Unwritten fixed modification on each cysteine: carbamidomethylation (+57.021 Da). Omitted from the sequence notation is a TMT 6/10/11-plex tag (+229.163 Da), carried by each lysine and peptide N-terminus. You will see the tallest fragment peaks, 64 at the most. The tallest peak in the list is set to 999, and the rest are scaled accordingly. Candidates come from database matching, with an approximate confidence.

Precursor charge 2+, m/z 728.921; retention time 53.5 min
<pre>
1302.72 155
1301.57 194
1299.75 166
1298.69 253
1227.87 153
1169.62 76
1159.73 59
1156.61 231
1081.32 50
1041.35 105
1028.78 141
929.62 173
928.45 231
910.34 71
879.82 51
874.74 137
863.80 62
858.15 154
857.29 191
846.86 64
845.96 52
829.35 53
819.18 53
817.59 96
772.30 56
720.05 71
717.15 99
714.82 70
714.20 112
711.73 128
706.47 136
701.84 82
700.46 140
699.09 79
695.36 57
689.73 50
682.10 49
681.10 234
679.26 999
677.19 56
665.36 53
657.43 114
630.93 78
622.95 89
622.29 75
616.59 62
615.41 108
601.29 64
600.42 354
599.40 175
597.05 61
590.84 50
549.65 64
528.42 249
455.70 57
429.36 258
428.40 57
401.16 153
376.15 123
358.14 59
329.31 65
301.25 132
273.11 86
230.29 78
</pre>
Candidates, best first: {"AGAVAEEALGAIR": "99%"}
Monoisotopic mass: 1455.8248 Da | Intensity explained: 32% | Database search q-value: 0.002 | Measured neutral mass: 1455.827 Da
Annotation: 273.11 (a1); 301.25 (b1); 358.14 (b2); 401.16 (a3); 429.36 (b3); 528.42 (b4); 599.40 (b5); 600.42 (y6); 601.29 (y6 13C); 700.46 (a6); 720.05 (prec-H2O(2+)); 857.29 (b7); 928.45 (b8); 1028.78 (y10); 1156.61 (y12); 1169.62 (b11)

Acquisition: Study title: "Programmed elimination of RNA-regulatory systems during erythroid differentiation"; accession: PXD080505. The study's record names Homo sapiens and Mus musculus. Conditions of this sample: material: sorted blood reticulocytes; method: TMT multiplexed, SPS-MS3 with FAIMS; fraction: BPRP fraction 02. Peptides were produced with trypsin as the protease. These are CID spectra. Fragment m/z values are accurate only to about 0.5.